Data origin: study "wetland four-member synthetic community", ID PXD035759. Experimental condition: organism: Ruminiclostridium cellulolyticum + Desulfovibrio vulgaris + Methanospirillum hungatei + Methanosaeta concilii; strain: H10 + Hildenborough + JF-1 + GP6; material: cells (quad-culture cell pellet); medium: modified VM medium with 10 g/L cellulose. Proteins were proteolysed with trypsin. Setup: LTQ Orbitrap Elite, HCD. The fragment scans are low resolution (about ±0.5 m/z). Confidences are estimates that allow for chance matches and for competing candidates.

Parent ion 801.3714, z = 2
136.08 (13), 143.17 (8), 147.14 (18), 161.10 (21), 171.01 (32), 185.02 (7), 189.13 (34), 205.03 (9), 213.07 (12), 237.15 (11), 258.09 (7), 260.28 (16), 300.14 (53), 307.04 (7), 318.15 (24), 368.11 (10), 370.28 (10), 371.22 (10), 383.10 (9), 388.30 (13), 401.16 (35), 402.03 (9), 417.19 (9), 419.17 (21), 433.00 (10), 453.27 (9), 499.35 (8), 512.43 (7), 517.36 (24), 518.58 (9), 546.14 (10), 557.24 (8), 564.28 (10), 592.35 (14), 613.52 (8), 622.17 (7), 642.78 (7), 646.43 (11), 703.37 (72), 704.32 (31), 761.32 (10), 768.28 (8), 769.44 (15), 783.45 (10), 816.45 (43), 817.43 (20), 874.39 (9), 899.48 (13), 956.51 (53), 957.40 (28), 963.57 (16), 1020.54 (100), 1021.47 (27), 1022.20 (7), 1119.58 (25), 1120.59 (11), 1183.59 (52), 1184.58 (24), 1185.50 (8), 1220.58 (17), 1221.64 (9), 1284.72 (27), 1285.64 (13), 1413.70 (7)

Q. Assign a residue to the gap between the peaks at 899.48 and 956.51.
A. The gap comes to 57.03. The residue that fits is glycine (G), residue mass 57.02.

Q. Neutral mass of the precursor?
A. Taking the proton mass 1.00728 off the m/z and then multiplying by 2 gives 1600.728 Da.

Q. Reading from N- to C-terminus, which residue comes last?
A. It is lysine (K).

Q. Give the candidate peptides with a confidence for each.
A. TSETYGM(ox)IGEEQLK (high, 99%)

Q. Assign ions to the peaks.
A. 136.08 (Y immonium), 147.14 (y1), 161.10 (a2), 171.01 (b2-H2O), 189.13 (b2), 260.28 (y2), 300.14 (b3-H2O), 318.15 (b3), 370.28 (y3-H2O), 371.22 (y3-NH3), 388.30 (y3), 401.16 (b4-H2O), 402.03 (b4-H2O 13C), 419.17 (b4), 499.35 (y4-H2O), 517.36 (y4), 564.28 (b5-H2O), 592.35 (y10++), 622.17 (b6-NH3), 642.78 (y11++), 646.43 (y5), 703.37 (y6), 704.32 (y6 13C), 768.28 (b7-H2O), 816.45 (y7), 817.43 (y7 13C), 899.48 (b8), 956.51 (b9), 957.40 (b9 13C), 963.57 (y8), 1020.54 (y9), 1021.47 (y9 13C), 1183.59 (y10), 1184.58 (y10 13C), 1284.72 (y11), 1285.64 (y11 13C), 1413.70 (y12)

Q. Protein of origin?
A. D-3-phosphoglycerate dehydrogenase (Ccel_1189, B8I0H1, Ruminiclostridium cellulolyticum), residues 206 to 219.